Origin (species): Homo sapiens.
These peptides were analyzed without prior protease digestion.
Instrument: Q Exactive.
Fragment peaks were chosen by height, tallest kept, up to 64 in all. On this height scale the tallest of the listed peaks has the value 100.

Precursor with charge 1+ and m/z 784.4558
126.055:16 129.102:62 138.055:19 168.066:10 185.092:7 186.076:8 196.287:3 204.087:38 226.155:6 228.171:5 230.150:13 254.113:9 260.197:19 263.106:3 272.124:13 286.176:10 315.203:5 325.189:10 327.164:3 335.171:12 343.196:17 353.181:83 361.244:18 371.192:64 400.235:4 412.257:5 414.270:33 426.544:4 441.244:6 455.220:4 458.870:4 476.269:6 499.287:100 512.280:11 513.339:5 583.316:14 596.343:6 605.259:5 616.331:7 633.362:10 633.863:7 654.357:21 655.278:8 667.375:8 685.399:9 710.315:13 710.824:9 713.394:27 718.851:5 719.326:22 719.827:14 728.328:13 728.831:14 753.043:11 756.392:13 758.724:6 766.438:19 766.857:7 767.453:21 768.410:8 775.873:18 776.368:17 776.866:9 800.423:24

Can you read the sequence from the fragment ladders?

Given a precursor m/z of 784.4558 and a charge of 1+, the neutral mass equals 783.449 Da.

Here is the y series, read from the C-terminus and starting from water plus a proton (19.018):
y(n) 286.176: +267.158 = an open gap
y(n) 414.270: +128.094 = K
y(n) 513.339: +99.069 = V
Delta (MH+ - last y): 271.12 = a mass that would fit D + R

b series, N-terminal residue first, counted from a proton (1.007):
b2 185.092: +184.085 = a mass that would fit P + S
b3 272.124: +87.032 = S
b4 371.192: +99.068 = V
b5 499.287: +128.095 = K
b6 596.343: +97.056 = P
b7 667.375: +71.032 = A
Delta mass, final b ion to full peptide (MH+ minus water): 99.07 = V

Together the steps give <184.085>SVKPAV, with each open stretch written as its mass.

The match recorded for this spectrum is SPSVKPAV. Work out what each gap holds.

Gap 184.085 -> SP (184.085)
Whole peptide: calculated 783.449 Da, measured 783.449.

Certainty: almost certain, 99%
Identified fragments:
- 185.092: b2
- 272.124: b3
- 286.176: y3
- 315.203: int. SVK
- 343.196: a4
- 353.181: b4-H2O
- 371.192: b4
- 412.257: int. PSVK
- 414.270: y4
- 499.287: b5
- 513.339: y5
- 596.343: b6
- 667.375: b7
- 766.438: parent-H2O